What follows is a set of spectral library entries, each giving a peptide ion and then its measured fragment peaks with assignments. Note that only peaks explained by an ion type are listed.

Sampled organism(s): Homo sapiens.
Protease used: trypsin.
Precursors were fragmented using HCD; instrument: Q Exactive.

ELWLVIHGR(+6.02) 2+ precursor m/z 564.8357
102.056 / 6 [a1]
110.072 / 29 [immonium H]
159.092 / 100 [immonium W]
181.140 / 13 [y1]
215.139 / 39 [a2]
238.162 / 13 [y2]
243.135 / 14 [b2]
358.194 / 8 [y3-NH3]
375.218 / 24 [y3]
411.202 / 13 [b3-H2O]
429.214 / 19 [b3]
435.260 / 15 [y7-NH3²⁺]
443.773 / 12 [y7²⁺]
488.304 / 50 [y4]
587.373 / 69 [y5]
700.455 / 57 [y6]
886.535 / 36 [y7]
Reliability: very high